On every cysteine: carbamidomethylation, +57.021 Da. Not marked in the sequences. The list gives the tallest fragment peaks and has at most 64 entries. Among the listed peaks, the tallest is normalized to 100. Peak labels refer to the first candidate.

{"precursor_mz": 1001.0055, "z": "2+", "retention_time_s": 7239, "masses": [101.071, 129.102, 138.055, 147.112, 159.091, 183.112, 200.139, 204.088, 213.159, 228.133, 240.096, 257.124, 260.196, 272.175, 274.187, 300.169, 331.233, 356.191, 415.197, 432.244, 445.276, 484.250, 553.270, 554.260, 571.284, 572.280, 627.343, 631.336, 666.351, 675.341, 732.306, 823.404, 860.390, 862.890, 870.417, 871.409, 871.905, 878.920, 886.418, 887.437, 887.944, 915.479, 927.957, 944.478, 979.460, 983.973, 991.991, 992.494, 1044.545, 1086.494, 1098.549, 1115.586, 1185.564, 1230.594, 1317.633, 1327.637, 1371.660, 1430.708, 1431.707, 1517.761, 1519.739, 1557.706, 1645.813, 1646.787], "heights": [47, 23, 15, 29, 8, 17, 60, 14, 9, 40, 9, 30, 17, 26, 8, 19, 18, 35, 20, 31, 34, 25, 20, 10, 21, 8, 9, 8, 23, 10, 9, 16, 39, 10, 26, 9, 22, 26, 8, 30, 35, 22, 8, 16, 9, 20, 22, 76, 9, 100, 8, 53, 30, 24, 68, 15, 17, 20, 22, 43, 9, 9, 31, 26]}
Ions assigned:
ion	m/z
imm. Q	101.071
y1-H2O	129.102
y1	147.112
a2	200.139
b2	228.133
int(QQ)	257.124
y2	260.196
y3	331.233
b3	356.191
y4	445.276
b4	484.250
b5-H2O	553.270
b5-NH3	554.260
b5	571.284
y6	631.336
b6-H2O	666.351
y15²⁺	823.404
b16-NH3²⁺	862.890
b16²⁺	871.409
y16-NH3²⁺	878.920
b8	886.418
y16²⁺	887.437
y16²⁺ M+1	887.944
b17²⁺	927.957
precursor-H2O²⁺	991.991
precursor-NH3²⁺	992.494
y9	1044.545
b10	1086.494
y10-NH3	1098.549
y10	1115.586
y11	1230.594
y12	1317.633
y13	1430.708
y13 M+1	1431.707
y14	1517.761
y15	1645.813
Shortlist:
1. NLQQSISDAEQRGENALK	0.99
Modified residues: none | Chemical formula: C81H137N27O32 | Monoisotopic mass: 1999.9923 Da | Precursor error: +2.1 ppm | Explained intensity: 69% | Neutral mass: 1999.996 Da

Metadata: Sample organism: Homo sapiens. Sample conditions: method: Q Exactive, LC-MS/MS. MS2 fragmentation method: HCD.